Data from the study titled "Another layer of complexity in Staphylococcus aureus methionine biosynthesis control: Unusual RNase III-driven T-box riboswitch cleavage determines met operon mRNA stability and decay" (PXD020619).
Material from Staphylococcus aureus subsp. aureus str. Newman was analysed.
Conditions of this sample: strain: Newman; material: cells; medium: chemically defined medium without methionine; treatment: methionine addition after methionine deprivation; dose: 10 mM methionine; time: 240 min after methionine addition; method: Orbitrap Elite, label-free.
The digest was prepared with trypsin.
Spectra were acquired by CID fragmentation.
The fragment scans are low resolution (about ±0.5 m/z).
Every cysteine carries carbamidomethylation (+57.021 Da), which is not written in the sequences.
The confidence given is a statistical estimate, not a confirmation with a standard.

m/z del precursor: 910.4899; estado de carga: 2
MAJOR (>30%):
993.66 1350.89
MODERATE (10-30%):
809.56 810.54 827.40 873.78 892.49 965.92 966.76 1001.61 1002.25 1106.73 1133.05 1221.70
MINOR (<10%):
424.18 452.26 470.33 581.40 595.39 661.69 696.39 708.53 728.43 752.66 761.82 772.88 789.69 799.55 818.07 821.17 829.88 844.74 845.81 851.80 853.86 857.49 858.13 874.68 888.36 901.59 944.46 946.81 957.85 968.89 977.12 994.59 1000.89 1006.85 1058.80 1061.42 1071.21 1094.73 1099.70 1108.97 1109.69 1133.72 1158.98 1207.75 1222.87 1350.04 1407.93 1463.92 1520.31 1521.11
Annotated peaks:
y5 595.39
y6 708.53
y7 809.56
y9 993.66
y10 1106.73
y11 1221.70
y12 1350.89
y13 1463.92
b5 470.33
b8 827.40
b5-H2O 452.26
b6-H2O 581.40
b7-H2O 696.39
b11-H2O 1094.73
b12-H2O 1207.75
y15++ or b8-NH3 810.54
prec-H2O++ 901.59
y11 isotope 1222.87
Candidate peptides:
1) EAVGIQ[Deamidated]DLPSTLYTALK (prob. 99%)
Modifications: deamidation on Q6
Error: +2.1 ppm
Explained intensity: 50%
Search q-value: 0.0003